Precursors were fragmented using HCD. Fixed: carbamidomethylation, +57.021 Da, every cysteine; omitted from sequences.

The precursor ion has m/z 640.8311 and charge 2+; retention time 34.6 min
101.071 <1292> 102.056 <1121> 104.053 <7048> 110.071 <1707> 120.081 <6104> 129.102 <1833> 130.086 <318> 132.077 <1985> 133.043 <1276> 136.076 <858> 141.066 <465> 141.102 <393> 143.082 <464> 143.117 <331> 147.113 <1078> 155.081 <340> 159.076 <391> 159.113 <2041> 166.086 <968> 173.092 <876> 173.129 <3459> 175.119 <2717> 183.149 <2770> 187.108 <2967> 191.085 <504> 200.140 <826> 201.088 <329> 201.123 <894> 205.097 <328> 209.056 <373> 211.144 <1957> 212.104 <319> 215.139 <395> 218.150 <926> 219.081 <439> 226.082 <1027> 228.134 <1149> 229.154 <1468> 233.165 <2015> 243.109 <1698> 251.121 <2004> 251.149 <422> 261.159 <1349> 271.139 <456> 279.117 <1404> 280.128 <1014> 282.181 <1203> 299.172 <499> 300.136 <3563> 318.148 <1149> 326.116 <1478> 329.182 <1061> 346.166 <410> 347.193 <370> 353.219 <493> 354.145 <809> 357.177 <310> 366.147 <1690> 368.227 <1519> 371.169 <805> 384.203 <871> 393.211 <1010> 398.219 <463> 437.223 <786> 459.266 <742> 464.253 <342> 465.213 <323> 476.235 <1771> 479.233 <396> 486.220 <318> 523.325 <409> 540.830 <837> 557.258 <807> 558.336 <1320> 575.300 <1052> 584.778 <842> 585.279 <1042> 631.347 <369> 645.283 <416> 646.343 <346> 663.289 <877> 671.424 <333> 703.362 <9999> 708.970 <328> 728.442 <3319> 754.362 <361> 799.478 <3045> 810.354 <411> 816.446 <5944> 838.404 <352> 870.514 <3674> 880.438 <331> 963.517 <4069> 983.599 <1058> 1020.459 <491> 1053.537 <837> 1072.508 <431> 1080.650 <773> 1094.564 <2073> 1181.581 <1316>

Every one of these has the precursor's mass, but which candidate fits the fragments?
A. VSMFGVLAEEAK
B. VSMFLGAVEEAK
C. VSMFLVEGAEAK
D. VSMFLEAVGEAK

The answer is B. The matched b and y ions number 11 for A, 14 for B, 11 for C and 11 for D.

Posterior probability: 99%
Interpreted peaks:
147.113: y1 +K
218.150: y2 +A
347.193: y3 +E
476.235: y4 +E
575.300: y5 +V
646.343: y6 +A
703.362: y7 +G
816.446: y8 +L
963.517: y9 +F
1094.564: y10 +M
1181.581: y11 +S
187.108: b2 +VS
318.148: b3 +M
465.213: b4 +F
129.102: y1-H2O
130.086: y1-NH3
200.140: y2-H2O
201.123: y2-NH3
329.182: y3-H2O
300.136: b3-H2O
159.113: a2
437.223: a4
173.092: internal EA-CO
191.085: internal SM-CO
201.088: internal EA
219.081: internal SM
228.134: internal GAV
233.165: internal FL-CO
251.121: internal MF-CO
261.159: internal FL
279.117: internal MF
357.177: internal GAVE
366.147: internal SMF
479.233: internal SMFL
102.056: Imm-E
104.053: Imm-M
120.081: Imm-F